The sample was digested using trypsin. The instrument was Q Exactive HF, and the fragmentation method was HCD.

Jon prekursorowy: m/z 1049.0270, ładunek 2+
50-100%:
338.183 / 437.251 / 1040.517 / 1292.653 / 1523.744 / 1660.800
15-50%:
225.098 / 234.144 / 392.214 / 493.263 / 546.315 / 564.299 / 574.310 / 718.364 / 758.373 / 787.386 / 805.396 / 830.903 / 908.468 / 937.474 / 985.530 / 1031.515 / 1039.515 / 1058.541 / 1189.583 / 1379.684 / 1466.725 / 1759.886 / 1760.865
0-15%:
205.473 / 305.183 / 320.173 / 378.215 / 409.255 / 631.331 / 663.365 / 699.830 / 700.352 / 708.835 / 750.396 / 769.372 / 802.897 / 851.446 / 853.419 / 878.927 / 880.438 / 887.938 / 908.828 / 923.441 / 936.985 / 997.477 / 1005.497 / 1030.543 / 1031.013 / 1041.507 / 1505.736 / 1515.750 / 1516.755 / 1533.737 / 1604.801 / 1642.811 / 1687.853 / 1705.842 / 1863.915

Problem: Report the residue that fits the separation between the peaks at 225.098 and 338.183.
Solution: The separation is 113.085, consistent with leucine or isoleucine (L/I) at residue mass 113.084.

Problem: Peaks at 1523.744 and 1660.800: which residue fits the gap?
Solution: Measured gap 137.056 versus residue mass 137.059: a match to histidine (H).

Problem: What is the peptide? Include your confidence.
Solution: SHLVHGSSPGVMGTSVATSASK
Est. probability: 99%

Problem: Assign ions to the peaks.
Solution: {"b2": 225.098, "y2": 234.144, "y3": 305.183, "b3-H2O": 320.173, "b3": 338.183, "y4": 392.214, "a4": 409.255, "b4": 437.251, "y5": 493.263, "a5": 546.315, "y6": 564.299, "b5": 574.310, "b6": 631.331, "y7": 663.365, "b7-H2O": 700.352, "b15-H2O++": 708.835, "b7": 718.364, "y8": 750.396, "b16-H2O++": 758.373, "b8-H2O": 787.386, "b17++": 802.897, "b8": 805.396, "y18++": 830.903, "y9": 851.446, "b18++": 853.419, "y19++": 880.438, "b19-H2O++": 887.938, "y10": 908.468, "b20-H2O++": 923.441, "y20++": 936.985, "y21++": 1005.497, "a11": 1030.543, "y11": 1039.515, "parent-NH3++": 1040.517, "b11": 1058.541, "b12": 1189.583, "y14": 1292.653, "y15": 1379.684, "y16": 1466.725, "y17-H2O": 1505.736, "b16-H2O": 1515.750, "b16-H2O isotope": 1516.755, "y17": 1523.744, "b16": 1533.737, "b17": 1604.801, "y18": 1660.800, "b18": 1705.842, "y19": 1759.886, "b20": 1863.915}

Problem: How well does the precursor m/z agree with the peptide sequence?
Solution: Theory gives m/z 1049.0233; the error is then +3.5 ppm.

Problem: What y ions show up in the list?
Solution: y2, y3, y4, y5, y6, y7, y8, y9, y10, y11, y14, y15, y16, y17, y18, y19, y20 and y21.